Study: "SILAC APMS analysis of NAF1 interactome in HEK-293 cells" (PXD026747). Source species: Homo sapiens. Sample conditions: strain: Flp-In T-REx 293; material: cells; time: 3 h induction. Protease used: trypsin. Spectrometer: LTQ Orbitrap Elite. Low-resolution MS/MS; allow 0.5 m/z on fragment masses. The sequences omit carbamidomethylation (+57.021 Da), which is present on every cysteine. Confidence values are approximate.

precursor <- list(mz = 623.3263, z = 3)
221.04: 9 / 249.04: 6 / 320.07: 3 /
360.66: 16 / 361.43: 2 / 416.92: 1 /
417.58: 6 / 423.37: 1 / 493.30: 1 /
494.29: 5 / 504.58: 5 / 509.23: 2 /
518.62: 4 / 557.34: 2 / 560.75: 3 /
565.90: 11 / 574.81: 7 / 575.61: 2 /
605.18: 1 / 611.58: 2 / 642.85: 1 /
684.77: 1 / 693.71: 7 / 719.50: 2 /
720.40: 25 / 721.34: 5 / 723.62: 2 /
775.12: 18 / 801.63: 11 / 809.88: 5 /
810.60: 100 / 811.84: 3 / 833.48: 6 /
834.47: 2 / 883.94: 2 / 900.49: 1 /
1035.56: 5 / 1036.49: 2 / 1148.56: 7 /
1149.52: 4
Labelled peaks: y14++ (810.60), y6 (720.40), y13++ (775.12), y6++ (360.66), y14-H2O++ (801.63), b10-H2O++ (565.90), a2 (221.04), b10++ (574.81), b10 (1148.56), y7 (833.48), b2 (249.04), b9 (1035.56), y6 M+1 (721.34), y4 (494.29), b10 M+1 (1149.52), b3 (320.07), b13++ (723.62), y15++ (883.94), b9 M+1 (1036.49), y7 M+1 (834.47)
Candidate peptides:
1. TFAYTNHTVLPEALER(+6.02) - 0.99
Modified residues: a heavy SILAC label on R16
Elemental formula: C78[13C]6H128N22O26
Theoretical neutral mass: 1866.9571 Da
Intensity explained: 82%
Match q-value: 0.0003
Source protein: Glycogen phosphorylase, liver form (PYGL, P06737)
Protein positions: 372-387
Order taken from the database: Y4-V9, P11-E12, L14-R16